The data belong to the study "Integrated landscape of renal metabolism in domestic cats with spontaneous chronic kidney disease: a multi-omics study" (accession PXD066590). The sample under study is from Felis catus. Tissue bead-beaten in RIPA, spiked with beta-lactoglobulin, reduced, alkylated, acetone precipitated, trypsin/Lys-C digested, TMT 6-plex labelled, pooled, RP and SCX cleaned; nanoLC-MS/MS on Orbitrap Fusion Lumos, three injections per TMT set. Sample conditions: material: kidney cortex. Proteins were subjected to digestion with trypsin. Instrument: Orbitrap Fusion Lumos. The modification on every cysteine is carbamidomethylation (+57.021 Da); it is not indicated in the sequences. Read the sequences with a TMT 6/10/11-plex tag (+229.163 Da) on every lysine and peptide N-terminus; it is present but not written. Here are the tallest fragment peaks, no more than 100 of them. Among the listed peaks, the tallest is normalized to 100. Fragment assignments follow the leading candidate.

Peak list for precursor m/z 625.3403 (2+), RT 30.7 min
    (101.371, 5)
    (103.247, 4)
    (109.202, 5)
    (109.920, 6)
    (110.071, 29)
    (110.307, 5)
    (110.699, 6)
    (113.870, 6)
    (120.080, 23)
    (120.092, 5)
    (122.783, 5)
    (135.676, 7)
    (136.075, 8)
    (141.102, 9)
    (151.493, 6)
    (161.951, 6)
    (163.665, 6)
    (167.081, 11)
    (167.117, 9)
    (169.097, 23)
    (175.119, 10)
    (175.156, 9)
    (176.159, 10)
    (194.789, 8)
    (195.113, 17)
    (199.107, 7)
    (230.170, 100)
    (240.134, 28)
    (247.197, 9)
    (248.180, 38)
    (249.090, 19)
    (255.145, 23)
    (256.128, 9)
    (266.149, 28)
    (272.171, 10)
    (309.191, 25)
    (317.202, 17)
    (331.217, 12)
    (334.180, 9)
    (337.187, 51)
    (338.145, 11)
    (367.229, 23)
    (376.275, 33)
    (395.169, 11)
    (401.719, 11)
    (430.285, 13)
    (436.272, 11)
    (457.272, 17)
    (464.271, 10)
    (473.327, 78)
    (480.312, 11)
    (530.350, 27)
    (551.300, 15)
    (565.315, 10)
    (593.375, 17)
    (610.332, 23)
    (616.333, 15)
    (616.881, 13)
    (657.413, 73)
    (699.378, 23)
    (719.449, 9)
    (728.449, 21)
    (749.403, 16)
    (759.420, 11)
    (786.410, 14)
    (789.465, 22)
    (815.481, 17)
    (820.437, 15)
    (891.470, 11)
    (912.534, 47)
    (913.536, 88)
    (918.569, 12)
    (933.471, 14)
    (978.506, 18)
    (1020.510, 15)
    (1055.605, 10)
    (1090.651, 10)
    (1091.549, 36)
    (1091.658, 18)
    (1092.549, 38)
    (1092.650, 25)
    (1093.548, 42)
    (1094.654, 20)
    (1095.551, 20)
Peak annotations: y1 = 175.119, y2 = 272.171, y7 = 699.378, y8 = 786.410, y9 = 933.471, b1 = 317.202, b2 = 464.271, b3 = 551.300, b5 = 749.403, b6 = 820.437, b7 = 891.470, b8 = 978.506, y2-NH3 = 255.145, a2 = 436.272, precursor-H2O^2+ = 616.333, imm. F = 120.080, intact tag = 230.170
Possible sequences:
1. SFSPTAASPR [near certain, 99%]
Modified residues: only the fixed ones; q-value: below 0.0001; From protein: Pleckstrin homology and RhoGEF domain containing G3 (PLEKHG3, A0ABI8A828); Measured neutral mass: 1248.666 Da; Stretches of unproven order: P4-T5